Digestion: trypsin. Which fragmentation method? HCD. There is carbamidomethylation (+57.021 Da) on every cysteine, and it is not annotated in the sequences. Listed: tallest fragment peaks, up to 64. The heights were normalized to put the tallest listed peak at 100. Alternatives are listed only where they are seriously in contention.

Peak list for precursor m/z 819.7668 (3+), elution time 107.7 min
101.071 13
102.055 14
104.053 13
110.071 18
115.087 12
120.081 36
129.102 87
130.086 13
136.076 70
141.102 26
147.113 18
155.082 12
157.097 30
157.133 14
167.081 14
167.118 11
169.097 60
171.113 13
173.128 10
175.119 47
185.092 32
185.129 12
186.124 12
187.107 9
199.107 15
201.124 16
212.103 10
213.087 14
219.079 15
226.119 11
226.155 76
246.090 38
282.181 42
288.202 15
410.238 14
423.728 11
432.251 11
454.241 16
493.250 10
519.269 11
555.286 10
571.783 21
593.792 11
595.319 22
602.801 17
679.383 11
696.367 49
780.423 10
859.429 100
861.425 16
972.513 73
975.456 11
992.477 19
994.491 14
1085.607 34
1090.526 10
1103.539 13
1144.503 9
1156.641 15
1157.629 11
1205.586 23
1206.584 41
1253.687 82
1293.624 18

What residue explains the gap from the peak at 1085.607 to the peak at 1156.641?
The gap comes to 71.034. The residue that fits is alanine (A), residue mass 71.037.

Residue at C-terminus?
That is arginine (R).

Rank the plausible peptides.
(pyro)-QEPSPKPNNKTPAILYTYSGLR
Assignment confidence: 99%

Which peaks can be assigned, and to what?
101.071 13 imm(Q)
102.055 14 imm(E)
104.053 13 n/a
110.071 18 n/a
115.087 12 n/a
120.081 36 n/a
129.102 87 n/a
130.086 13 n/a
136.076 70 imm(Y)
141.102 26 n/a
147.113 18 n/a
155.082 12 n/a
157.097 30 n/a
157.133 14 n/a
167.081 14 n/a
167.118 11 n/a
169.097 60 n/a
171.113 13 n/a
173.128 10 n/a
175.119 47 y1
185.092 32 n/a
185.129 12 n/a
186.124 12 n/a
187.107 9 n/a
199.107 15 n/a
201.124 16 n/a
212.103 10 n/a
213.087 14 a2
219.079 15 n/a
226.119 11 n/a
226.155 76 n/a
246.090 38 n/a
282.181 42 int PAI
288.202 15 y2
410.238 14 int PSPK
423.728 11 n/a
432.251 11 y4
454.241 16 int KPNN
493.250 10 n/a
519.269 11 n/a
555.286 10 int PNNKT
571.783 21 n/a
593.792 11 b11-18^2
595.319 22 y5
602.801 17 b11^2
679.383 11 int PKPNNK
696.367 49 y6
780.423 10 n/a
859.429 100 y7
861.425 16 n/a
972.513 73 y8
975.456 11 b9
992.477 19 n/a
994.491 14 n/a
1085.607 34 y9
1090.526 10 n/a
1103.539 13 b10
1144.503 9 n/a
1156.641 15 y10
1157.629 11 n/a
1205.586 23 n/a
1206.584 41 n/a
1253.687 82 y11
1293.624 18 n/a

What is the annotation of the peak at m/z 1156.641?
m/z 1156.641 is labelled y10, which refers to the last 10 residues (AILYTYSGLR), charge 1+.

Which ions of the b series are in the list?
b9, b10 and b11.

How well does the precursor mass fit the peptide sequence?
The theoretical m/z is 819.7639, which gives an error of +3.5 ppm.

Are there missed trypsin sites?
The enzyme failed to cut after K10, giving a count of 1.